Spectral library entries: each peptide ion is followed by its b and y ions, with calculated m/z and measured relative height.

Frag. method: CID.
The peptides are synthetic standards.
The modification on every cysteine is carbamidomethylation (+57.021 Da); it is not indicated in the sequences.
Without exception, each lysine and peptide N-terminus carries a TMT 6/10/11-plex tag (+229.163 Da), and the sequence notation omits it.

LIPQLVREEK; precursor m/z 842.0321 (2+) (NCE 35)
343.254		38.0 b1
376.276		14.0 y1
456.338		40.0 b2
505.318		6.0 y2
525.355		1.0 b7++
553.391		1.0 b3
589.877		2.0 b8++
614.367		16.0 y8++
634.361		5.0 y3
654.398		11.0 b9++
670.909		14.0 y9++
681.450		5.0 b4
790.462		7.0 y4
794.534		5.0 b5
889.530		4.0 y5
893.602		3.0 b6
1002.615		5.0 y6
1049.703		3.0 b7
1130.673		1.0 y7
1178.746		7.0 b8
1227.726		100.0 y8
1307.788		11.0 b9
1340.810		15.0 y9

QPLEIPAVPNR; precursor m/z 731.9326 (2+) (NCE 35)
358.229		39.0 b1
386.215		8.0 y3
455.282		2.0 b2
485.283		3.0 y4
556.320		1.0 y5
568.366		4.0 b3
653.373		28.0 y6
697.408		27.0 b4
766.457		26.0 y7
810.492		22.0 b5
895.500		5.0 y8
978.582		5.0 b7
1008.584		2.0 y9
1077.651		14.0 b8
1105.636		100.0 y10
1288.746		3.0 b10

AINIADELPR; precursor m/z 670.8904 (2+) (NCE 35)
272.172		6.0 y2
301.207		10.0 b1
385.256		26.0 y3
414.291		9.0 b2
514.298		89.0 y4
528.334		12.0 b3
629.325		3.0 y5
641.418		10.0 b4
700.362		7.0 y6
712.456		8.0 b5
813.446		5.0 y7
827.482		100.0 b6
927.489		15.0 y8
956.525		36.0 b7
1040.573		12.0 y9
1069.609		19.0 b8
1166.662		2.0 b9

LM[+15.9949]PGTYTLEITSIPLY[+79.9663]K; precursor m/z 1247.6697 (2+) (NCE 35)
376.276		3.0 y1
490.290		7.0 b2
619.305		4.0 y2
644.364		1.0 b4
732.389		2.0 y3
745.412		2.0 b5
829.442		100.0 y4
908.475		4.0 b6
942.526		9.0 y5
1009.523		4.0 b7
1029.558		11.0 y6
1076.546		2.0 y16++
1122.607		6.0 b8
1130.606		16.0 y7
1251.649		4.0 b9
1364.733		13.0 b10
1372.733		2.0 y9
1465.781		6.0 b11
1485.817		3.0 y10
1552.813		6.0 b12
1586.864		3.0 y11
1665.897		13.0 b13
1876.034		1.0 b15
1907.997		2.0 y14